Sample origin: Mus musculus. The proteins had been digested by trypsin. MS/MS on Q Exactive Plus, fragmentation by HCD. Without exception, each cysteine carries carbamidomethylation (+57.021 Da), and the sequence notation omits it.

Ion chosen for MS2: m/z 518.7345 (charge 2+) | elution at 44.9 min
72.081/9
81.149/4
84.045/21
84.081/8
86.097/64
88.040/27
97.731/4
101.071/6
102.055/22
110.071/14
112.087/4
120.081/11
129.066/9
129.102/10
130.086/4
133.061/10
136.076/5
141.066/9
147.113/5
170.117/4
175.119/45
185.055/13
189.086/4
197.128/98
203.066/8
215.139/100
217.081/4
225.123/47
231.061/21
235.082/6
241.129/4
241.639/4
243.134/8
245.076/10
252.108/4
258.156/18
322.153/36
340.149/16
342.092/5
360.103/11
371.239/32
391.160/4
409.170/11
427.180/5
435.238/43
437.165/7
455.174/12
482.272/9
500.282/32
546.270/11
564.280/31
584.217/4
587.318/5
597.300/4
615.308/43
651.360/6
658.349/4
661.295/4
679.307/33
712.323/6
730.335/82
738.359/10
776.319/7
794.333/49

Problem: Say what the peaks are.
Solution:
m/z 175.119: y1 +R
m/z 322.153: y2 +M[Oxidation]
m/z 435.238: y3 +L
m/z 564.280: y4 +E
m/z 679.307: y5 +D
m/z 794.333: y6 +D
m/z 243.134: b2 +EL
m/z 258.156: y2-CH4SO
m/z 371.239: y3-CH4SO
m/z 500.282: y4-CH4SO
m/z 546.270: y4-H2O
m/z 615.308: y5-CH4SO
m/z 661.295: y5-H2O
m/z 730.335: y6-CH4SO
m/z 776.319: y6-H2O
m/z 225.123: b2-H2O
m/z 340.149: b3-H2O
m/z 455.174: b4-H2O
m/z 584.217: b5-H2O
m/z 102.055: a1
m/z 215.139: a2
m/z 203.066: internal-DD-CO
m/z 217.081: internal-DE-CO
m/z 231.061: internal-DD
m/z 245.076: internal-DE
m/z 342.092: internal-DDE-H2O
m/z 360.103: internal-DDE
m/z 84.045: imm E-H2O
m/z 86.097: imm L/I
m/z 88.040: imm D
m/z 112.087: imm R-NH3

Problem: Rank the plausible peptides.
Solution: ELDDELM[Oxidation]R
How sure: 0.99

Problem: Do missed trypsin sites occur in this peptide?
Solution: None.